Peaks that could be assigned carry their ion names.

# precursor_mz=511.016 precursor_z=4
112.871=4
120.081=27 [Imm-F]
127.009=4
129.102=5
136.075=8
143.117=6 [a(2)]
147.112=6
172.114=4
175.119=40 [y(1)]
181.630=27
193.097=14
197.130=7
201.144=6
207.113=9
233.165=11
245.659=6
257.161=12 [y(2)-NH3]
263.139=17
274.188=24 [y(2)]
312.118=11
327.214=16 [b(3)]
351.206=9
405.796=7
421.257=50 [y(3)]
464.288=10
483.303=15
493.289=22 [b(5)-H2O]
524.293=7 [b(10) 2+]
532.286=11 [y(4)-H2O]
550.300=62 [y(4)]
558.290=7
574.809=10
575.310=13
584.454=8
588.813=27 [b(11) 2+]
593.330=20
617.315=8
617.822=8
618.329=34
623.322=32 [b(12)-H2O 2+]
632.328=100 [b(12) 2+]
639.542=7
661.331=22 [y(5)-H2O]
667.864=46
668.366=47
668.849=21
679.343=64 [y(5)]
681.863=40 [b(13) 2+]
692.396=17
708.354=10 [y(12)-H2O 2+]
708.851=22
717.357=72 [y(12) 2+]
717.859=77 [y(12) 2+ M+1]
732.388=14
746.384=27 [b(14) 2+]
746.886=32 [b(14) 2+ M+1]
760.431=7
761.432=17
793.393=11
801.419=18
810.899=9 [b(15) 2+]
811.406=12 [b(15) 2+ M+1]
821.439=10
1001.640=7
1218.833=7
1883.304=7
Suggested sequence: GIRPSPPGREESVEEFVR
ID confidence: 0.99
Calculated mass: 2040.0389 Da
Matched intensity: 60%
Bonds covered: 10 of 17
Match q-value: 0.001
Observed mass: 2040.035 Da
Order taken from the database: G1-R3, P4-P6, P7-E10

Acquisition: The sample was obtained from Arabidopsis thaliana. Cleaved with trypsin. Setup: Orbitrap Fusion, HCD.